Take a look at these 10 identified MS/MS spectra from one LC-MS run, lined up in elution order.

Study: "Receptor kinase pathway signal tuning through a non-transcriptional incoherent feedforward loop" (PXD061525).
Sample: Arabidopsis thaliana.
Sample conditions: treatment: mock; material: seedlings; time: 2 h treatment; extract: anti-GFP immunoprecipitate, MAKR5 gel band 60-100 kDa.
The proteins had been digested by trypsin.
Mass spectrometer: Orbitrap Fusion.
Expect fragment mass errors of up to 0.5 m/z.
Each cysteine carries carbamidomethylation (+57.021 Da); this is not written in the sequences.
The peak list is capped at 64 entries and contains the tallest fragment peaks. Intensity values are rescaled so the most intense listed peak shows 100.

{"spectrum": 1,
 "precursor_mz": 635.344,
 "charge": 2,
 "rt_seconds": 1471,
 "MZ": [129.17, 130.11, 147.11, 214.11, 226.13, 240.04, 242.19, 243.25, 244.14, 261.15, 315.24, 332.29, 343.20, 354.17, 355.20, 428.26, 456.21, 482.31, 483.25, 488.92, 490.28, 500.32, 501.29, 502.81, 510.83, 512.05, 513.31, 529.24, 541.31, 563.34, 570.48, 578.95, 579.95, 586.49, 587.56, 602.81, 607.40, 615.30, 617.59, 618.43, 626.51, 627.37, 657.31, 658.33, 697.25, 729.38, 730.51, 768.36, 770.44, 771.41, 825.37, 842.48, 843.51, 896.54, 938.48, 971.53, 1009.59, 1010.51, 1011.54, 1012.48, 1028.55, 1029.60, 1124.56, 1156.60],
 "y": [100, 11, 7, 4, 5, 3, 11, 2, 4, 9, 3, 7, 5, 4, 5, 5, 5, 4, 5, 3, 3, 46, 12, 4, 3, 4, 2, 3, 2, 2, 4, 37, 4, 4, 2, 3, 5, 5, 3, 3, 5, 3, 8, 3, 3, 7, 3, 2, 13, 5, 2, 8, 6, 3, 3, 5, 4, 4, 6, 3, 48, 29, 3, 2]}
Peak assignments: y(1) 147.11, y(4) 501.29, y(5) 657.31, b(2) 226.13, y(1)-H2O 129.17, y(4)-H2O 483.25, y(6)-H2O 768.36, y(9)-NH3 1124.56, a(4) 456.21, y(5) 13C 658.33
Candidates:
1. KPEEERKPEK, 90%
PTMs: none
Chemical formula: C54H92N16O19
Theoretical neutral mass: 1268.6725 Da
Bond coverage: 4 of 9

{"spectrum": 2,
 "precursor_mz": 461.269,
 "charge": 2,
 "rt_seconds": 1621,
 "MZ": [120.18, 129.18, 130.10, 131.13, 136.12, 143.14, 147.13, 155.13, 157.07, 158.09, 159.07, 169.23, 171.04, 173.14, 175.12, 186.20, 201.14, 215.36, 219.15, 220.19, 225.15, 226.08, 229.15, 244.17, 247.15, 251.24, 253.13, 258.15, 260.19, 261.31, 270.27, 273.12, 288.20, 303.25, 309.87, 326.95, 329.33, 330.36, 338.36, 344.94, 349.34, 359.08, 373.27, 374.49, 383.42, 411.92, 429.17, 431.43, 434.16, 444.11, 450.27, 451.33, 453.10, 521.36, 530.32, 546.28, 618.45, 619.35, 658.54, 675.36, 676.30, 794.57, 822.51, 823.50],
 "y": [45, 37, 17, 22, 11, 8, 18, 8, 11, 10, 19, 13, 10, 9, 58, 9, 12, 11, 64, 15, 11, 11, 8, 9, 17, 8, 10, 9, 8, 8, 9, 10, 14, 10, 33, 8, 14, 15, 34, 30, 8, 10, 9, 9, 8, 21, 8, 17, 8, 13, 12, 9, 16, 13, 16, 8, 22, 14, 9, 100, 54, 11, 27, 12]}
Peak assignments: y(1) 175.12, y(2) 303.25, y(3) 450.27, y(4) 521.36, y(5) 618.45, y(5)²⁺ 309.87, y(6) 675.36, y(6)²⁺ 338.36, y(7) 822.51, y(7)²⁺ 411.92, b(2) 247.15, b(2)-H2O 229.15, b(4)-H2O 383.42, a(2) 219.15, Imm-F 120.18, y(6) 13C 676.30, y(7) 13C 823.50
Candidates:
1. VFGPAFKR, 99%
PTMs: none
Chemical formula: C45H68N12O9
Theoretical neutral mass: 920.5232 Da
Bond coverage: 7 of 7

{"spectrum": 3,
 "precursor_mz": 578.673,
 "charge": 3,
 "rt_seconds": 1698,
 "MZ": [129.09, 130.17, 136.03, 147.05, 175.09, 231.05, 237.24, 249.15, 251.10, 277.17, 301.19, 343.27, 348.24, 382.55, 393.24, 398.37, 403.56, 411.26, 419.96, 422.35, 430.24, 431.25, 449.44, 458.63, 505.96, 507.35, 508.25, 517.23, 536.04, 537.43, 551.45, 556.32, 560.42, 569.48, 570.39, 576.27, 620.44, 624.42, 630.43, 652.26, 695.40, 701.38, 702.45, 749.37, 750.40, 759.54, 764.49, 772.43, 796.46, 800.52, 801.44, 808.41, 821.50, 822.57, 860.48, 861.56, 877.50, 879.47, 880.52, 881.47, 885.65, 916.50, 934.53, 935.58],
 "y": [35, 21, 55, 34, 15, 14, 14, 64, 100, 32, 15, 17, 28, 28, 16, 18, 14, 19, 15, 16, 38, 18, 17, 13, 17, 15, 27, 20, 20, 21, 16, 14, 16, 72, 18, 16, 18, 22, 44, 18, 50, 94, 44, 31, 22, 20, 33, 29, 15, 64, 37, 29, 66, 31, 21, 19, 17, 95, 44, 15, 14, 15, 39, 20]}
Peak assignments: y(1) 147.05, y(5)²⁺ 277.17, y(7) 764.49, y(8) 821.50, y(8)²⁺ 411.26, y(9) 934.53, b(3) 343.27, b(4) 430.24, b(6) 630.43, b(7) 701.38, b(8) 800.52, b(14)²⁺ 695.40, a(1) or y(1)-H2O 129.09, b(5) or y(10)²⁺ 517.23, b(7) 13C 702.45, b(8) 13C 801.44, y(8) 13C 822.57, y(9) 13C 935.58
Candidates:
1. RSVSSLAVIGPNAHVVK, 99%
PTMs: none
Chemical formula: C76H132N24O22
Theoretical neutral mass: 1732.9948 Da
Bond coverage: 10 of 16

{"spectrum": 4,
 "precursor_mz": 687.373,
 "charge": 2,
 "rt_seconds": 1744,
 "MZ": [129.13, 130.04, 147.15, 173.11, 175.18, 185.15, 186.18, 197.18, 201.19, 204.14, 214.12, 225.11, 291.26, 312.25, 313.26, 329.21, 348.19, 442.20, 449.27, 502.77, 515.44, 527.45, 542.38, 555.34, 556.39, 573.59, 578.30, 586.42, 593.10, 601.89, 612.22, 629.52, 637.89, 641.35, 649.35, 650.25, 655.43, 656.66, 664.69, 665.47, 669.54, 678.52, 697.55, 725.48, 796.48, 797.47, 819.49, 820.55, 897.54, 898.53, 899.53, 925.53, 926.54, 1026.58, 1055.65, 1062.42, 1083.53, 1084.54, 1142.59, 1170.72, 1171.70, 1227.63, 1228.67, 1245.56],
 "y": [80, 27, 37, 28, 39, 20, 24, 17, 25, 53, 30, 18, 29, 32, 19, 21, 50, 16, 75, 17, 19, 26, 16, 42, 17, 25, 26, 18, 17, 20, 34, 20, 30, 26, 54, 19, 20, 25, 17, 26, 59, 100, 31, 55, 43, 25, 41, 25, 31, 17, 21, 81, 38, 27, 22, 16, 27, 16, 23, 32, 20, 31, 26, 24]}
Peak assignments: y(1) 147.15, y(2) 204.14, y(3) 291.26, y(4) 348.19, y(5) 449.27, y(6) 578.30, y(7) 649.35, y(9) 819.49, b(2) 214.12, b(3) 329.21, b(4) 442.20, b(5) 555.34, b(6) 612.22, b(7) 725.48, b(8) 796.48, b(9) 925.53, b(10) 1026.58, b(11) 1083.53, b(11)²⁺ 542.38, b(12) 1170.72, b(13) 1227.63, y(1)-H2O 129.13, b(2)-NH3 197.18, a(5) 527.45, a(11) 1055.65, a(2) or y(2)-H2O 186.18, y(12)-H2O or a(12) 1142.59, p-H2O²⁺ 678.52, b(5) 13C 556.39, y(7) 13C 650.25, b(8) 13C 797.47, y(9) 13C 820.55, b(9) 13C 926.54, b(11) 13C 1084.54, b(12) 13C 1171.70, b(13) 13C 1228.67
Candidates:
1. GRDLIGIAETGSGK, 99%
PTMs: none
Chemical formula: C57H100N18O21
Theoretical neutral mass: 1372.7310 Da
Bond coverage: 12 of 13

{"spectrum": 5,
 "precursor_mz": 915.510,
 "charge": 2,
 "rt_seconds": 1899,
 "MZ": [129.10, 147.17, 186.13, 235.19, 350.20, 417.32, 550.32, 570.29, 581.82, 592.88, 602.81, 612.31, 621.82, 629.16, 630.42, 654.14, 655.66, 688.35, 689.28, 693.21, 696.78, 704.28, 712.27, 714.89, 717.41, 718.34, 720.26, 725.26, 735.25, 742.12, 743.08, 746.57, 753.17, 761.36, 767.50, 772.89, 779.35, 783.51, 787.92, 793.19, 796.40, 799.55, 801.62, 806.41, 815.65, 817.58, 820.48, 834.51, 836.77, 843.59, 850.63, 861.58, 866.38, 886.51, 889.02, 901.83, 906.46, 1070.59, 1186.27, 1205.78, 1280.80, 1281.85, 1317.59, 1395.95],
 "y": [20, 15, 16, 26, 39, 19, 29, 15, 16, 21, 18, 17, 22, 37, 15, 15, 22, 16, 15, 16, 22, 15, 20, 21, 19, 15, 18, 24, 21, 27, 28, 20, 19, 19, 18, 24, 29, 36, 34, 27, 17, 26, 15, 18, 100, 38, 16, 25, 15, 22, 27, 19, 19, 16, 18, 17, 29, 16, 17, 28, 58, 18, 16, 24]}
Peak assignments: y(1) 147.17, y(4) 417.32, y(6) 629.16, y(8) 843.59, y(12) 1280.80, y(15)²⁺ 815.65, b(5) 550.32, b(15)²⁺ 793.19, y(1)-H2O 129.10, y(6)-NH3 612.31, y(10) or b(10)-H2O 1070.59, y(13) or b(13)-H2O 1395.95, p-H2O²⁺ 906.46, y(12) 13C 1281.85
Candidates:
1. SLPHDPIKVTLPDGNVK, 99%
PTMs: none
Chemical formula: C82H136N22O25
Theoretical neutral mass: 1829.0047 Da
Bond coverage: 7 of 16

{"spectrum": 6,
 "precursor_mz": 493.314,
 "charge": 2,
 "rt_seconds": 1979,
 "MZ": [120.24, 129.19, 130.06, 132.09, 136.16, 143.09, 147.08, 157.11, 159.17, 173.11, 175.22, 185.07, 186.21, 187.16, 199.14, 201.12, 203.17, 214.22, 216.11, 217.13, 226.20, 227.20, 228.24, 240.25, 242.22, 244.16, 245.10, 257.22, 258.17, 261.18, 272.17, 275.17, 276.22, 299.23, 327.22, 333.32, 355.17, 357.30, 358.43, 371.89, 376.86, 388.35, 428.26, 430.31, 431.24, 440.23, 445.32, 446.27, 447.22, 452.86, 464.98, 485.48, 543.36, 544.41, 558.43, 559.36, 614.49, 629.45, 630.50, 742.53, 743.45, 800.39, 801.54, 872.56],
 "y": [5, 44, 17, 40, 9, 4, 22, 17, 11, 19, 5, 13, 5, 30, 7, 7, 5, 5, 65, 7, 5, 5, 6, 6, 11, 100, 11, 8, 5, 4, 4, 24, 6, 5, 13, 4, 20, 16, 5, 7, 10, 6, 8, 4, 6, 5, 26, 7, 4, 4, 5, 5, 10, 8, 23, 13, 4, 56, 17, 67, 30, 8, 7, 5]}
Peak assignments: y(1) 147.08, y(2) 275.17, y(3) 388.35, y(4) 445.32, y(5) 558.43, y(6) 629.45, y(7) 742.53, y(7)²⁺ 371.89, b(2) 244.16, b(3) 357.30, y(1)-H2O 129.19, y(2)-H2O 257.22, b(2)-H2O 226.20, a(2) 216.11, Imm-W 159.17, b(3) 13C 358.43, y(4) 13C 446.27, y(6) 13C 630.50, y(7) 13C 743.45
Candidates:
1. GWLALGIKK, 99%
PTMs: none
Chemical formula: C48H80N12O10
Theoretical neutral mass: 984.6120 Da
Bond coverage: 7 of 8

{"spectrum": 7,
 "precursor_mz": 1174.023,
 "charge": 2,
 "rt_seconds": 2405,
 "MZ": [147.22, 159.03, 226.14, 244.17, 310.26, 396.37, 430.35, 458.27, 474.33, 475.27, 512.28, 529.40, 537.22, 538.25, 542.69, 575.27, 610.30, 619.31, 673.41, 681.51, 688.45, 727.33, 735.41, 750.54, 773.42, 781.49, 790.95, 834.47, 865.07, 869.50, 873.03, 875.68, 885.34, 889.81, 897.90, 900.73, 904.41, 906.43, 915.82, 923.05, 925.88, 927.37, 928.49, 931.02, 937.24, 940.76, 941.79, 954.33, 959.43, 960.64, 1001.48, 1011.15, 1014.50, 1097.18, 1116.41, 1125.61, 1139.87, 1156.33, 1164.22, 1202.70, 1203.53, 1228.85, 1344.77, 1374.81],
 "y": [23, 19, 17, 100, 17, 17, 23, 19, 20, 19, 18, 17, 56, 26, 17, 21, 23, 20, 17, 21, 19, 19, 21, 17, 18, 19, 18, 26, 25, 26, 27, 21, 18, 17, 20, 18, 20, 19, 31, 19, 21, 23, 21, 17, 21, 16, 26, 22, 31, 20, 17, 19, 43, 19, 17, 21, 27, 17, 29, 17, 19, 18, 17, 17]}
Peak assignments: y(1) 147.22, y(4) 430.35, y(5) 529.40, y(7) 673.41, y(13) 1202.70, y(18)²⁺ 865.07, b(5) 619.31, b(7) 773.42, b(9) 1014.50, b(2)-H2O 226.14, a(6) 688.45, b(2) or y(2) 244.17
Candidates:
1. WGMEDPGQLMTGEGNASGVADPK, 90%
PTMs: none
Chemical formula: C98H151N27O36S2
Theoretical neutral mass: 2346.0256 Da
Bond coverage: 8 of 22

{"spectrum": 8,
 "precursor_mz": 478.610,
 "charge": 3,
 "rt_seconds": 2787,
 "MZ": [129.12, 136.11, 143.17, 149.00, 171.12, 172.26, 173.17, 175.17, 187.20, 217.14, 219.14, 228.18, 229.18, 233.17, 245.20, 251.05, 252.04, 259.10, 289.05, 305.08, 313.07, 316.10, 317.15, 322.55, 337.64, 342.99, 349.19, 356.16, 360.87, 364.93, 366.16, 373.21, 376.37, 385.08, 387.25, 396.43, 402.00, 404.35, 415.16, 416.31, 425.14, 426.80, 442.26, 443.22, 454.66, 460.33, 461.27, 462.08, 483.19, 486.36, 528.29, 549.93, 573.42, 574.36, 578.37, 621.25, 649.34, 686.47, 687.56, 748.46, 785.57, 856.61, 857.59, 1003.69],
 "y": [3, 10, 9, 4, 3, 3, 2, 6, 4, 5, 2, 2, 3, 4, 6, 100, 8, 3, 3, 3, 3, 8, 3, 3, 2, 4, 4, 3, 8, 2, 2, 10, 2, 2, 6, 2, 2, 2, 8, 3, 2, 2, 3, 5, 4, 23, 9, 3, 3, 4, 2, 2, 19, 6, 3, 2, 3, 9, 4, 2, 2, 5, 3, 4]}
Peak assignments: y(1) 175.17, y(3) 373.21, y(4) 460.33, y(5) 573.42, y(6) 686.47, y(7) 785.57, y(8) 856.61, y(9) 1003.69, b(2) 171.12, b(5) 578.37, b(6) 649.34, b(7) 748.46, y(4)-H2O 442.26, a(2) 143.17, b(6)-H2O²⁺ or b(3)-H2O 316.10, Imm-Y 136.11, y(4) 13C 461.27, y(5) 13C 574.36, y(6) 13C 687.56, y(8) 13C 857.59
Candidates:
1. AVYPFAVILSPTR, 99%
PTMs: none
Chemical formula: C69H108N16O17
Theoretical neutral mass: 1432.8078 Da
Bond coverage: 9 of 12

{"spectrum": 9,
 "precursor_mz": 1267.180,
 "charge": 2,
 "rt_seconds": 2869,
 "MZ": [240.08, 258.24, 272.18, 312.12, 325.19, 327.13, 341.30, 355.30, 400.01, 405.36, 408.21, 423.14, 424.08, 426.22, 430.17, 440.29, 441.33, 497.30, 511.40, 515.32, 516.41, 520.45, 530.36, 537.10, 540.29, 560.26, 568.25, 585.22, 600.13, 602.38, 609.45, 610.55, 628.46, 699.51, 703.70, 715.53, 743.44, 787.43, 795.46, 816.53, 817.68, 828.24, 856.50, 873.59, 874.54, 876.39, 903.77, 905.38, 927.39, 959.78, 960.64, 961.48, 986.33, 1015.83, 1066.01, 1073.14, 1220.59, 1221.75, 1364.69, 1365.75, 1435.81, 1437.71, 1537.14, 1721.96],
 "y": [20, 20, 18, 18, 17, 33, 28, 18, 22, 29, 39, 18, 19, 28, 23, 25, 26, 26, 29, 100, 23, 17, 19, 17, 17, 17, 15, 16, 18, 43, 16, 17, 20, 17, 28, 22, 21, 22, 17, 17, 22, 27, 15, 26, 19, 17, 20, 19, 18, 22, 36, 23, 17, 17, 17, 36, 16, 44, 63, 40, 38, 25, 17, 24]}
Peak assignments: y(5) 515.32, y(6) 602.38, y(7) 715.53, y(8) 816.53, y(9) 873.59, y(10) 960.64, y(12) 1220.59, y(14) 1364.69, y(15) 1435.81, b(3) 258.24, b(7) 628.46, y(5)-H2O 497.30, y(23)-H2O²⁺ 1073.14, b(3)-H2O 240.08, b(5)-H2O 440.29, b(7)-H2O 610.55, b(9)-H2O 795.46, a(5) 430.17, a(10) or y(9)-NH3 856.50, y(5) 13C 516.41, y(10) 13C 961.48, y(14) 13C 1365.75
Candidates:
1. VSALSVAGQADVAGSFLSGTLSPSLAK, 90%
PTMs: none
Chemical formula: C111H185N29O38
Theoretical neutral mass: 2532.3435 Da
Bond coverage: 11 of 26

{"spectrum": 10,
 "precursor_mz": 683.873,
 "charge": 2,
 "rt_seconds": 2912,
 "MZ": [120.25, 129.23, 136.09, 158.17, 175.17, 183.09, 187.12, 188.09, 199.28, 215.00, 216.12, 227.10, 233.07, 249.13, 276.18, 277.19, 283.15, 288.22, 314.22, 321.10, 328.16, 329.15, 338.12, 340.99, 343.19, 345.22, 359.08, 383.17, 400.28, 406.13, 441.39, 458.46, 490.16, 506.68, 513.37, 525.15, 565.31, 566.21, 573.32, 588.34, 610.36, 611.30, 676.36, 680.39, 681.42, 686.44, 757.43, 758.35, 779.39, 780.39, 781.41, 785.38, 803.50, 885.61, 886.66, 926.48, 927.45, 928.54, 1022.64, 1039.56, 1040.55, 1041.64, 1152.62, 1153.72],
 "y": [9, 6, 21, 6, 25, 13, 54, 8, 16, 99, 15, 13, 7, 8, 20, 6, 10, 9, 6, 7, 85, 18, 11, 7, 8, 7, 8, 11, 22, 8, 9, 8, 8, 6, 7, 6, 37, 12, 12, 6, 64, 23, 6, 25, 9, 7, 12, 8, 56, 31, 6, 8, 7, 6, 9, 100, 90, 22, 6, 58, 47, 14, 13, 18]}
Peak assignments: y(8) 926.48, y(9) 1039.56, b(3) 328.16, b(4) 441.39, y(1)-H2O 129.23, y(9)-NH3 1022.64, b(2)-NH3 183.09, Imm-Y 136.09, y(9) 13C 1040.55
Candidates:
1. KAQIGAIYEM[Oxidation]VK, 85%
PTMs: oxidation on M10
Chemical formula: C61H103N15O18S
Theoretical neutral mass: 1365.7326 Da
Bond coverage: 2 of 11